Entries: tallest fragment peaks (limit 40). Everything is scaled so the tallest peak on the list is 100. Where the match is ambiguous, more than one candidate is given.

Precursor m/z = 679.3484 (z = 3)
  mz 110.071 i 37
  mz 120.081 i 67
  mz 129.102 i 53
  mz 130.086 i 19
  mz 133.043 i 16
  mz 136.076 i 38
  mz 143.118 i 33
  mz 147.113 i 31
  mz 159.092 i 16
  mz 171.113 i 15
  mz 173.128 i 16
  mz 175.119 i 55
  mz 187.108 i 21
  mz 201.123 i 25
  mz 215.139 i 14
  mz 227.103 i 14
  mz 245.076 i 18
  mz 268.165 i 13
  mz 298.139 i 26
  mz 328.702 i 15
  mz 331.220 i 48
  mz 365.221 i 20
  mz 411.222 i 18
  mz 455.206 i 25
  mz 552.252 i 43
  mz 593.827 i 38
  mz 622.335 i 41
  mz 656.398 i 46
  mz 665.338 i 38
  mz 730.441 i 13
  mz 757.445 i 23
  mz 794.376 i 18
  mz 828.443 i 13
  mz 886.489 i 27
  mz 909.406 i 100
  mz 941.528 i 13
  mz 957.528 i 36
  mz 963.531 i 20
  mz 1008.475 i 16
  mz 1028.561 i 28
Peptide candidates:
#1 SHGGVNIEDVAAETPEAIVK (very strong, 99%)
Error: +0.6 ppm; Explained intensity: 58%; Bond coverage: 10 of 19; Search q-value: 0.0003; Species: Bos taurus; Precursor neutral mass: 2035.023 Da; Order taken from the database: S1-N6, P15-V19
Assigned peaks: 110.071 imm. H, 129.102 y1-H2O, 130.086 y1-NH3, 143.118 int(VA-CO), 147.113 y1, 171.113 int(VA), 227.103 int(PE), 245.076 int(ED), 298.139 int(PEA), 328.702 y6²⁺, 411.222 int(PEAI), 455.206 b9²⁺, 552.252 b6, 656.398 y6, 665.338 b7, 757.445 y7, 794.376 b8, 886.489 y8, 909.406 b9, 957.528 y9, 1008.475 b10, 1028.561 y10

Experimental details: Sample source (organism): Bos taurus. Sample conditions: material: rod outer segment membranes. Enzyme: trypsin. Setup: Orbitrap Exploris 480, HCD.